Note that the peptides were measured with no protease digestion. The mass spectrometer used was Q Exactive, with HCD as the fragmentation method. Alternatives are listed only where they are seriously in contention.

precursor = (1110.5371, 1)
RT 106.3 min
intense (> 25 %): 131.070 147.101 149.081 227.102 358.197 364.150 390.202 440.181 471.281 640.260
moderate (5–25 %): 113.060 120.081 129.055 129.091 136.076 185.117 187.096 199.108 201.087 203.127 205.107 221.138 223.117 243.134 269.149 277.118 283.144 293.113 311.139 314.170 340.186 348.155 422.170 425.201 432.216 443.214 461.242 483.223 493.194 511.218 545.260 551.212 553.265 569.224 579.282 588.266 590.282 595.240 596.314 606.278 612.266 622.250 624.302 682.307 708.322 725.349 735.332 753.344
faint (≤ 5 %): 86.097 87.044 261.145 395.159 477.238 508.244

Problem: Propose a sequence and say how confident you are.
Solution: AEYFELPEL
Chance of being right: 0.99

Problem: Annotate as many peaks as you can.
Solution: 86.10 immonium L/I, 120.08 immonium F, 136.08 immonium Y, 201.09 b2+, 243.13 y2-H2O+, 261.15 y2+, 340.19 y3-H2O+, 358.20 y3+, 364.15 b3+, 390.20 FEL internal, 422.17 EYF-H2O internal, 440.18 EYF internal, 471.28 y4+, 483.22 a4+, 511.22 b4+, 553.27 YFEL internal, 569.22 EYFE internal, 612.27 a5+, 622.25 b5-H2O+, 640.26 b5+, 725.35 a6+, 735.33 b6-H2O+, 753.34 b6+

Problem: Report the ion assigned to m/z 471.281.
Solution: m/z 471.281 = y4+; the last 4 residues (LPEL), charge 1+.

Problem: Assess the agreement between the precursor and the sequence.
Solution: Theoretical m/z = 1110.5354, thus error = +1.6 ppm.